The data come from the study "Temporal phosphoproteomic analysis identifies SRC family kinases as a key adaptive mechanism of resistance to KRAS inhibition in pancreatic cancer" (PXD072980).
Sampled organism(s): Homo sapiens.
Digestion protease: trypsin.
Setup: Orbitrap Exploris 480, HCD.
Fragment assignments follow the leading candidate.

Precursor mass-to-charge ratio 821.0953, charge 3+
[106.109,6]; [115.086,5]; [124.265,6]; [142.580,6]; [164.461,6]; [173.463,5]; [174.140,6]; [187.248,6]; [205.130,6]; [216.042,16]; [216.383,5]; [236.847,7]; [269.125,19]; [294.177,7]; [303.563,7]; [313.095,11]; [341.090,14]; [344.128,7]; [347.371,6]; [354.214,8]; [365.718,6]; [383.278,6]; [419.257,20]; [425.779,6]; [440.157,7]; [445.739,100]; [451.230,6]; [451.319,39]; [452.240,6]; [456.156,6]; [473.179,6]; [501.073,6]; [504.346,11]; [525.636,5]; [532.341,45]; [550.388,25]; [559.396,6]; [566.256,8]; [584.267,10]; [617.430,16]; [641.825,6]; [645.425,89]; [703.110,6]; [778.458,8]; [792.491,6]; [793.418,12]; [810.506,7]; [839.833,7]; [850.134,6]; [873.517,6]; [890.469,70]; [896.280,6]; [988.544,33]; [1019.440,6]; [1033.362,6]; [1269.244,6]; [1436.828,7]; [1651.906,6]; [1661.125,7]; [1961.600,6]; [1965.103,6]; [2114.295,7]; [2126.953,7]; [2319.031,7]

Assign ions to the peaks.
216.042: immonium Y(ph)
269.125: int(PNG)
313.095: int(PY[+79.9663]-CO)
341.090: int(PY[+79.9663])
344.128: int(PMD)
419.257: b1
440.157: int(PY[+79.9663]V)
445.739: y4 2+
451.319: y1
504.346: a2
532.341: b2
550.388: y2
584.267: int(PNGLSD)
617.430: a3
645.425: b3
793.418: y3
873.517: b5
890.469: y4
988.544: b6

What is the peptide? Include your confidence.
1) [+304.2071]-NLIPMDPNGLSDPY[+79.9663]VK[+304.2071] | 99%